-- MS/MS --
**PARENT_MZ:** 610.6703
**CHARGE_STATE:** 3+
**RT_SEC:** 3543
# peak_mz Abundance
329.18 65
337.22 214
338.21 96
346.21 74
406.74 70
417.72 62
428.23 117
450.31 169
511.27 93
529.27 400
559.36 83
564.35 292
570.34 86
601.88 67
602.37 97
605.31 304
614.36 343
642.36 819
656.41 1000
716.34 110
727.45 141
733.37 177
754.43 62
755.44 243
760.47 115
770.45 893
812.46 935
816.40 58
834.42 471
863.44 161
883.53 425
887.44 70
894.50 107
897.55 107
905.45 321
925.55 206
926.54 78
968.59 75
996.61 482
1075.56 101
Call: RVGDTLIGLATQC(+57.02)VQAK
Confidence in the match: very high
Chemical formula: C77H136N24O25S
Precursor mass error: +3.4 ppm
Explained intensity: 54%
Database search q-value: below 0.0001
Order not shown by the fragments: R1-D4, C13-V14, Q15-K17
Annotation: 346.21 is y3 +QAK | 605.31 is y5 +C(+57.02)V | 733.37 is y6 +Q | 834.42 is y7 +T | 417.72 is y7^2 | 905.45 is y8 +A | 1075.56 is y10 +GL | 428.23 is b4 | 529.27 is b5 +T | 642.36 is b6 +L | 755.44 is b7 +I | 812.46 is b8 +G | 406.74 is b8^2 | 925.55 is b9 +L | 329.18 is y3-NH3 | 716.34 is y6-NH3 | 816.40 is y7-H2O | 887.44 is y8-H2O | 511.27 is b5-H2O | 614.36 is a6 | 727.45 is a7 | 897.55 is a9

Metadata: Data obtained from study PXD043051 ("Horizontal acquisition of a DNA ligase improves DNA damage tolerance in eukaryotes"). This one is from Adineta vaga. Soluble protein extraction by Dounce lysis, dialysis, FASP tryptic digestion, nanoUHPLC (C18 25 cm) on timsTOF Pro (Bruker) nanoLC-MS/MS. Experimental condition: material: whole animal soluble protein extract. The sample was digested using trypsin. Run on timsTOF Pro.